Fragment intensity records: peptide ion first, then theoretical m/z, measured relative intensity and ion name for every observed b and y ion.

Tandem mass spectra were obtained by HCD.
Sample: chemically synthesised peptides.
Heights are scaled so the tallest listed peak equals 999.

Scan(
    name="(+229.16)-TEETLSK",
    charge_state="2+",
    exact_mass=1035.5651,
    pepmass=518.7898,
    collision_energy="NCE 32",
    msms=[(147.113, 420, "y1"), (234.145, 789, "y2"), (347.229, 140, "y3"), (448.277, 110, "y4"), (589.303, 360, "b3"), (690.351, 999, "b4"), (803.435, 739, "b5"), (890.467, 430, "b6")]
)

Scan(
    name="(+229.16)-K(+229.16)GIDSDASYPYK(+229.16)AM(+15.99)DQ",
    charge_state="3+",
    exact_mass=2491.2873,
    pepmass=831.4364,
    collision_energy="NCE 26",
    msms=[(147.076, 36, "y1"), (262.103, 71, "y2"), (409.139, 36, "y3"), (436.784, 535, "b4++"), (480.176, 36, "y4"), (480.300, 36, "b5++"), (537.813, 642, "b6++"), (549.279, 535, "y7++"), (573.332, 214, "b7++"), (616.848, 642, "b8++"), (630.810, 143, "y8++"), (698.380, 999, "b9++"), (746.906, 36, "b10++"), (828.438, 71, "b11++"), (837.434, 71, "y5"), (872.561, 36, "b4"), (1000.497, 36, "y6"), (1007.067, 107, "b12++"), (1042.585, 71, "b13++"), (1097.550, 500, "y7"), (1232.689, 71, "b8"), (1347.645, 36, "y9"), (1395.752, 107, "b9"), (1418.682, 71, "y10"), (1620.741, 36, "y12")]
)

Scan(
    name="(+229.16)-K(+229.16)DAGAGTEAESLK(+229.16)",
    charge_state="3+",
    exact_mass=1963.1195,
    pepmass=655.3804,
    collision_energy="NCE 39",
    msms=[(294.218, 80, "b1++"), (351.731, 999, "b2++"), (376.276, 879, "y1"), (387.250, 170, "b3++"), (415.760, 240, "b4++"), (451.279, 250, "b5++"), (479.790, 400, "b6++"), (489.360, 330, "y2"), (530.314, 350, "b7++"), (576.392, 729, "y3"), (587.428, 70, "b1"), (594.835, 759, "b8++"), (630.353, 370, "b9++"), (694.875, 270, "b10++"), (702.455, 170, "b2"), (705.434, 370, "y4"), (738.391, 110, "b11++"), (773.492, 50, "b3"), (776.472, 350, "y5"), (830.514, 80, "b4"), (901.551, 60, "b5"), (905.514, 589, "y6"), (958.572, 40, "b6"), (1006.562, 50, "y7"), (1063.583, 50, "y8"), (1188.662, 40, "b8"), (1191.642, 40, "y10"), (1262.679, 50, "y11")]
)

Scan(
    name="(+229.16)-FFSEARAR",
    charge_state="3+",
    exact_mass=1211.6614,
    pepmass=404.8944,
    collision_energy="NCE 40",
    msms=[(175.119, 559, "y1"), (201.632, 30, "y3++"), (237.151, 809, "y4++"), (246.156, 470, "y2"), (301.672, 20, "y5++"), (345.188, 60, "y6++"), (377.239, 999, "b1"), (402.257, 20, "y3"), (418.722, 170, "y7++"), (473.294, 70, "y4"), (484.264, 30, "b6++"), (524.307, 450, "b2"), (602.337, 30, "y5"), (611.339, 270, "b3"), (689.369, 120, "y6"), (740.382, 110, "b4"), (811.419, 30, "b5"), (836.437, 90, "y7")]
)

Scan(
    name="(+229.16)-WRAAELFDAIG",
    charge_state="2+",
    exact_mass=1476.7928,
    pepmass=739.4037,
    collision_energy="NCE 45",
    msms=[(189.123, 100, "y2"), (416.250, 90, "b1"), (422.237, 629, "b5++"), (478.779, 200, "b6++"), (552.314, 130, "b7++"), (572.351, 90, "b2"), (609.827, 999, "b8++"), (643.388, 30, "b3"), (645.346, 20, "b9++"), (714.425, 40, "b4"), (843.467, 320, "b5"), (956.552, 90, "b6"), (1103.620, 30, "b7"), (1218.647, 340, "b8"), (1289.684, 20, "b9")]
)

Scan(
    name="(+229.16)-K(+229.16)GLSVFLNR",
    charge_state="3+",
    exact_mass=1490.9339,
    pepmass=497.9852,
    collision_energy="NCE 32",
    msms=[(175.119, 380, "y1"), (289.162, 30, "y2"), (294.218, 100, "b1++"), (322.728, 70, "b2++"), (379.270, 150, "b3++"), (422.786, 250, "b4++"), (472.321, 549, "b5++"), (545.855, 999, "b6++"), (549.314, 130, "y4"), (602.397, 470, "b7++"), (648.383, 70, "y5"), (659.418, 500, "b8++"), (735.415, 220, "y6"), (844.566, 30, "b4"), (848.499, 50, "y7"), (905.520, 200, "y8"), (943.634, 30, "b5"), (1090.703, 30, "b6")]
)

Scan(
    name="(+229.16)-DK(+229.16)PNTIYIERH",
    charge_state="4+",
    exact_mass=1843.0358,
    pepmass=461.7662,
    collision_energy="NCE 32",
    msms=[(156.077, 50, "y1"), (277.656, 20, "y4++"), (312.178, 50, "y2"), (345.197, 50, "b1"), (351.731, 360, "b2++"), (359.188, 40, "y5++"), (400.258, 20, "b3++"), (441.220, 170, "y3"), (457.279, 709, "b4++"), (507.803, 999, "b5++"), (554.305, 310, "y4"), (564.345, 210, "b6++"), (645.877, 50, "b7++"), (702.455, 10, "b2"), (717.368, 739, "y5"), (830.452, 50, "y6")]
)

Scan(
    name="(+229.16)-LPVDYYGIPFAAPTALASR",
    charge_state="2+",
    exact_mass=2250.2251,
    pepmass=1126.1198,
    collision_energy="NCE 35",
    msms=[(175.119, 70, "y1"), (262.151, 20, "y2"), (333.188, 30, "y3"), (343.254, 859, "b1"), (429.246, 10, "y9++"), (440.307, 40, "b2"), (446.272, 20, "y4"), (517.309, 30, "y5"), (539.375, 70, "b3"), (654.402, 529, "b4"), (715.410, 160, "y7"), (786.447, 90, "y8"), (817.466, 120, "b5"), (857.484, 60, "y9"), (980.529, 100, "b6"), (1004.552, 40, "y10"), (1037.551, 300, "b7"), (1101.605, 999, "y11"), (1150.635, 300, "b8"), (1214.689, 80, "y12"), (1271.711, 270, "y13"), (1394.756, 20, "b10"), (1434.774, 190, "y14"), (1465.793, 30, "b11"), (1536.830, 40, "b12"), (1597.837, 529, "y15"), (1712.864, 110, "y16"), (1811.933, 30, "y17"), (1908.985, 639, "y18")]
)